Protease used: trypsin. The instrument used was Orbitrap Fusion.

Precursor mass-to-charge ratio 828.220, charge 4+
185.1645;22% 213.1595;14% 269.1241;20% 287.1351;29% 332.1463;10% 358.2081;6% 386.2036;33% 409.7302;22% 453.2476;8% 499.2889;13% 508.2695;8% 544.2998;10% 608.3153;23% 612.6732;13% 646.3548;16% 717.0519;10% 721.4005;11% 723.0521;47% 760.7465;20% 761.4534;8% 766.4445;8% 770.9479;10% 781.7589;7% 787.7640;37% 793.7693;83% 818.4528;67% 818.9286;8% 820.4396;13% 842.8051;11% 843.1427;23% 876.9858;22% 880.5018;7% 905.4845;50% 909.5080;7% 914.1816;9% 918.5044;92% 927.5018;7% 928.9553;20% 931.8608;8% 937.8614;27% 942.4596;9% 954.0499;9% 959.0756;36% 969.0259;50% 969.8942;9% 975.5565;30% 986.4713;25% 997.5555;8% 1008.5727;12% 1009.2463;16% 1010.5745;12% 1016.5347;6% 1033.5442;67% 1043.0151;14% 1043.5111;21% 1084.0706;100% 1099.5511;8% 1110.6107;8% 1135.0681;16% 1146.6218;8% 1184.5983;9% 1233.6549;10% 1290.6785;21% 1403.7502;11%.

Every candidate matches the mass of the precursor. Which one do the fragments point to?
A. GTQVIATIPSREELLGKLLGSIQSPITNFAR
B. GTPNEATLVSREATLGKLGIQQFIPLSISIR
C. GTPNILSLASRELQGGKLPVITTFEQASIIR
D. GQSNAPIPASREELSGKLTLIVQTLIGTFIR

The answer is GTQVIATIPSREELLGKLLGSIQSPITNFAR, option A. How many b and y ions does each candidate match? 21 for A, 0 for B, 3 for C and 1 for D.

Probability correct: 99%
Fragment matches:
269.1241: b3-H2O+
287.1351: b3+
358.2081: a4+
386.2036: b4+
409.7302: y7++
453.2476: y8++
499.2889: b5+
508.2695: y9-H2O++
608.3153: y5+
721.4005: y6+
766.4445: b8-H2O+
818.4528: y7+
842.8051: y23+++
843.1427: y23+++ isotope
880.5018: y24+++
905.4845: y8+
914.1816: y25+++
937.8614: y26+++
954.0499: b18++
975.5565: y27+++
1008.5727: y28+++
1033.5442: y9+
1146.6218: y10+
1233.6549: y11+
1290.6785: y12+
1403.7502: y13+